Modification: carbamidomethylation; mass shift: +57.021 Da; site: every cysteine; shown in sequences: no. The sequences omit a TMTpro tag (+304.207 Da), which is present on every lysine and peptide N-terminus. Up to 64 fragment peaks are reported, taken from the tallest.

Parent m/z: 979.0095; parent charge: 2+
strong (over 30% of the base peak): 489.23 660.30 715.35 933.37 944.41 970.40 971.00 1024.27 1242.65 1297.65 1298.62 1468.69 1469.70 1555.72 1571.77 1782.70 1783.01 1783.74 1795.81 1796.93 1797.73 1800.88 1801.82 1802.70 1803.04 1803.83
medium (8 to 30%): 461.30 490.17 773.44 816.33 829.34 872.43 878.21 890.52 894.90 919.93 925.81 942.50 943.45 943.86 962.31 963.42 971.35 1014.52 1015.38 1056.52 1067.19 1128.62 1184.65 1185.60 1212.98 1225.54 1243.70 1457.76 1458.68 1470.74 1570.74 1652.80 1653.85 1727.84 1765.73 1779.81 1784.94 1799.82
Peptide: PSPENLNQICLPDR
Match confidence: almost certain, 99%
Mods: only the fixed ones; Molecular formula: C77[13C]7H138N22[15N]2O27S; Calculated monoisotopic mass: 1956.0060 Da; Intensity explained: 37%; Cleavages seen: 11 of 13; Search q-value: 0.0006; From protein: Extracellular matrix protein 1 (ECM1, A0A5K1UPK1); Position in protein: 199-212
Annotation: a(2) = 461.30 | b(2) = 489.23 | b(2) M+1 = 490.17 | y(5) = 660.30 | b(4) = 715.35 | y(6) = 773.44 | b(5) = 829.34 | b(6) = 942.50 | b(6) M+1 = 943.45 | parent-H2O 2+ = 970.40 | y(8) = 1015.38 | b(7) = 1056.52 | y(9) = 1128.62 | b(8) = 1184.65 | y(10)-NH3 = 1225.54 | y(10) = 1242.65 | y(10) M+1 = 1243.70 | b(9) = 1297.65 | b(9) M+1 = 1298.62 | b(10) = 1457.76 | b(10) M+1 = 1458.68 | y(12) = 1468.69 | y(13) = 1555.72 | b(11) = 1570.74 | b(13) = 1783.01

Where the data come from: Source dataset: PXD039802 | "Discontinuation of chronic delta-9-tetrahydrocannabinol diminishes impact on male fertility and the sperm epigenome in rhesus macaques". Sample organism: Macaca mulatta. Sample details: run type: fraction series; material: seminal fluid; mixed conditions: pre-THC, moderate THC, heavy THC and post-discontinuation samples plus pooled reference. The digest was prepared with trypsin. The peptides were measured on Orbitrap Fusion. Fragment m/z values are accurate only to about 0.5.